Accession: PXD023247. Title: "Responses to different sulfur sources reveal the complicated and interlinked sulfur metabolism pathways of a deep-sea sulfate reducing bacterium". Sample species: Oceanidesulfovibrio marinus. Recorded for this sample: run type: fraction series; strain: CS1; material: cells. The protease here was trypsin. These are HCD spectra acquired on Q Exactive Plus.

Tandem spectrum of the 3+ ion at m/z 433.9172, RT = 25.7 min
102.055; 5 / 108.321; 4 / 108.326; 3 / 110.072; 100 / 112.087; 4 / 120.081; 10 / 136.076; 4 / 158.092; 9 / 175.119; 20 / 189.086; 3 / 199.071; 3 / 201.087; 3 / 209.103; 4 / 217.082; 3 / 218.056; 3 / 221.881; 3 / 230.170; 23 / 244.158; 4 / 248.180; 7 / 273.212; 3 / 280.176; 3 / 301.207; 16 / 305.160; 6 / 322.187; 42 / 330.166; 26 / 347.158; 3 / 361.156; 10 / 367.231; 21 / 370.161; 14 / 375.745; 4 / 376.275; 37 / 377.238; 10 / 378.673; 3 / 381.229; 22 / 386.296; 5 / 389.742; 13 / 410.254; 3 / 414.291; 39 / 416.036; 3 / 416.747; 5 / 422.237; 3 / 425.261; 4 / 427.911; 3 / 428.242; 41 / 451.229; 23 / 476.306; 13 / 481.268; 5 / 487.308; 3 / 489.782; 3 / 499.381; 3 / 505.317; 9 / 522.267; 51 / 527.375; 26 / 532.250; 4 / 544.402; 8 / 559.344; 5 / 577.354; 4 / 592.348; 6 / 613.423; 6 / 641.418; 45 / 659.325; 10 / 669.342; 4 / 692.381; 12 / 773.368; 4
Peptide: (tmt)-ALLNHAEFR
Match probability: 0.99
Molecular formula: C56[13C]4H95N16[15N]O15 | Bond coverage: 8 of 8 | Protein match: Redox-sensing transcriptional repressor Rex (rex, A0A6P1ZL15) | Location: 105-113 | Order not shown by the fragments: none
What each peak is: E immonium = 102.055, H immonium = 110.072, R-NH3 immonium = 112.087, F immonium = 120.081, y(1)-NH3 = 158.092, y(1) = 175.119, internal-AE = 201.087, internal-HA = 209.103, cleaved tag = 230.170, a(1) = 273.212, b(1) = 301.207, y(2)-NH3 = 305.160, y(2) = 322.187, y(5)²⁺ = 330.166, y(6)-NH3²⁺ = 378.673, b(5)-NH3²⁺ = 381.229, a(2) = 386.296, b(5)²⁺ = 389.742, b(2) = 414.291, b(6)-NH3²⁺ = 416.747, b(6)²⁺ = 425.261, parent-H2O³⁺ = 427.911, parent-NH3³⁺ = 428.242, y(3) = 451.229, b(7)-NH3²⁺ = 481.268, b(7)²⁺ = 489.782, a(3) = 499.381, y(4) = 522.267, b(3) = 527.375, a(4) = 613.423, b(4) = 641.418, y(5) = 659.325, y(6) = 773.368